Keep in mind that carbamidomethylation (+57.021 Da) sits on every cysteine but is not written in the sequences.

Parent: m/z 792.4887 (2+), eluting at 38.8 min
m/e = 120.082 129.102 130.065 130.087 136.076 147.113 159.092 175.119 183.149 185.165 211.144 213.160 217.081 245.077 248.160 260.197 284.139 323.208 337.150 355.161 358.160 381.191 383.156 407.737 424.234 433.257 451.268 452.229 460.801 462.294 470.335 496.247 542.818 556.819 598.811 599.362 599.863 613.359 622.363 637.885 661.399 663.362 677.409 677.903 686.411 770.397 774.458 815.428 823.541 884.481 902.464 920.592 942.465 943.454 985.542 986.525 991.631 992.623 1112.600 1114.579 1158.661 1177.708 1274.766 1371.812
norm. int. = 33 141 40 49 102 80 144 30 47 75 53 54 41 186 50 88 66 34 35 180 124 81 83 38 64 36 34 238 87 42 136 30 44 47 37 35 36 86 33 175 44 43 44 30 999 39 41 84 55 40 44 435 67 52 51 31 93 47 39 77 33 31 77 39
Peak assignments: 147.113 [y1 +K], 260.197 [y2 +L], 470.335 [y4 +PI], 823.541 [y7 +PKQ], 920.592 [y8 +P], 460.801 [y8++], 991.631 [y9 +A], 1177.708 [y10 +W], 1274.766 [y11 +P], 637.885 [y11++], 1371.812 [y12 +P], 686.411 [y12++], 213.160 [b2 +IV], 129.102 [y1-H2O], 130.087 [y1-NH3], 677.903 [y12-NH3++], 185.165 [a2], 183.149 [PI-CO internal], 211.144 [PI internal], 284.139 [PW internal], 323.208 [PPK internal], 381.191 [PPW internal], 451.268 [PPKQ internal], 452.229 [PPWA internal], 661.399 [PPKQPI internal], 159.092 [W immonium]
Likeliest peptide: IVPPWAPPKQPILK
Chance of being right: 99%
Theoretical neutral mass: 1582.9599 Da; Backbone bonds with an ion: 9 of 13; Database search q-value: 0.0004; From protein: Large ribosomal subunit protein mL45 (MRPL45, Q9BRJ2); Protein positions: 265-278; Precursor neutral mass: 1582.963 Da; Stretches of unproven order: I1-V2, P8-Q10, P11-I12

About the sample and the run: The sample is from Homo sapiens. The protein sample was treated with trypsin for digestion. Instrument used: Q Exactive HF. Fragmentation used: HCD.